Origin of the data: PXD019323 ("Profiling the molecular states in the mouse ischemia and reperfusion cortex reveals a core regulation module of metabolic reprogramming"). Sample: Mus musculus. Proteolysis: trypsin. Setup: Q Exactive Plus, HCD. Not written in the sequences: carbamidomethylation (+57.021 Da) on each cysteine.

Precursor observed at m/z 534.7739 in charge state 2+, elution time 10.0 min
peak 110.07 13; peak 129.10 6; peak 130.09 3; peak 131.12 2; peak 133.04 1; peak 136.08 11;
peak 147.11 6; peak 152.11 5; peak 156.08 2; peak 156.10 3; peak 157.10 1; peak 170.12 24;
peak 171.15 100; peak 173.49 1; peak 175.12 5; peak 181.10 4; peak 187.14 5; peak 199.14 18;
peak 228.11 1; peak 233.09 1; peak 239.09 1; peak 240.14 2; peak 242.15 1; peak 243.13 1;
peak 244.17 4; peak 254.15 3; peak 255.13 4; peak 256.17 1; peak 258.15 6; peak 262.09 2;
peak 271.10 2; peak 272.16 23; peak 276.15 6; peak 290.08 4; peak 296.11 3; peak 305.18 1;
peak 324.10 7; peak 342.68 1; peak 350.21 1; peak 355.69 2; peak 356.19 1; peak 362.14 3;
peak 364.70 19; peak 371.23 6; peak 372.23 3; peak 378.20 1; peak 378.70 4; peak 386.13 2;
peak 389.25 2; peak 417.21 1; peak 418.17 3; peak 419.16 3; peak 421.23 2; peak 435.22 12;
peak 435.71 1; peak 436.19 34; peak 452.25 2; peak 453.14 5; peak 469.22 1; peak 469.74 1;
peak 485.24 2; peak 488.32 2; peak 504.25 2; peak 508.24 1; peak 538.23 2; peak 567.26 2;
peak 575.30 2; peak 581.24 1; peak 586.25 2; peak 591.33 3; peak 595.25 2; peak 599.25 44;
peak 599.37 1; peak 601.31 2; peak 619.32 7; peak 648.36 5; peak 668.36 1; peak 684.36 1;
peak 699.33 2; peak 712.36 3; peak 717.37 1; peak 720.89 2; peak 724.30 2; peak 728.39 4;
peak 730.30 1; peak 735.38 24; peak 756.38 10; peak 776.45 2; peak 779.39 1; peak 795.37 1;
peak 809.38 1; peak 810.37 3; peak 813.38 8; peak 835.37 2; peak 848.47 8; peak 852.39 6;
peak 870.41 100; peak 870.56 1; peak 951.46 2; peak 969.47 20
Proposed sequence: VVGK(+86.04)YCEK (high)
Mods: hydroxyisobutyrylation on K4
Error: +1.0 ppm
Cleavages seen: 7 of 7
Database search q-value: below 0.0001
Measured neutral mass: 1067.533 Da
Annotated peaks:
y1-H2O+	129.10
y1-NH3+	130.09
imm C(cam)	133.04
imm Y	136.08
y1+	147.11
int. VG	157.10
a2+	171.15
b2+	199.14
int. GK(+86.04)-CO	244.17
b3+	256.17
y2-H2O+	258.15
int. CE-CO	262.09
int. GK(+86.04)	272.16
y2+	276.15
int. CE	290.08
int. YC-CO	296.11
int. YC	324.10
int. K(+86.04)Y-CO	350.21
int. VGK(+86.04)	371.23
int. K(+86.04)Y	378.20
y3-H2O+	418.17
y3-NH3+	419.16
int. GK(+86.04)Y	435.22
y6++	435.71
y3+	436.19
int. YCE	453.14
y7++	485.24
int. K(+86.04)YC	538.23
y4-H2O+	581.24
int. GK(+86.04)YC	595.25
y4+	599.25
y5-H2O+	795.37
y5+	813.38
y6-H2O+	852.39
y6+	870.41
y7-H2O+	951.46
y7+	969.47